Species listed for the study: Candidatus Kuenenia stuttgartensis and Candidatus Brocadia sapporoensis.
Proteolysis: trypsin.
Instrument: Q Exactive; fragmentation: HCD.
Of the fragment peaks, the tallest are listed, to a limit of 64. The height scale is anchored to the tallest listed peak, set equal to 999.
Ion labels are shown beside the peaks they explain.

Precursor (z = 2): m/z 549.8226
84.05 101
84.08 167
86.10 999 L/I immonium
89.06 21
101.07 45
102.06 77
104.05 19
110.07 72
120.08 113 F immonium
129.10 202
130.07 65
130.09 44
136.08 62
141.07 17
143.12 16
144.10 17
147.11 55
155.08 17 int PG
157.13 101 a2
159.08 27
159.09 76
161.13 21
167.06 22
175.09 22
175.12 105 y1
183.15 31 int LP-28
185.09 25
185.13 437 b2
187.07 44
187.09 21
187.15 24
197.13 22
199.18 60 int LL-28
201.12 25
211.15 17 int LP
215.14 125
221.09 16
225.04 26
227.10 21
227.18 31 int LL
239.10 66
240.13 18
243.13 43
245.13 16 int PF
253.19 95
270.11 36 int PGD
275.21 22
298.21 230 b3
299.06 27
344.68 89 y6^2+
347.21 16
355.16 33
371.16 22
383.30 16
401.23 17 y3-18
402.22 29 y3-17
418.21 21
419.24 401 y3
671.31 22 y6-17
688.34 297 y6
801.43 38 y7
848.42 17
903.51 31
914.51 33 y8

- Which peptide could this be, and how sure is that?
  IALLPGDPFR
Est. probability: 0.99

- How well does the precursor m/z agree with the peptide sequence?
  The error is +6.7 ppm, given a calculated m/z of 549.8189.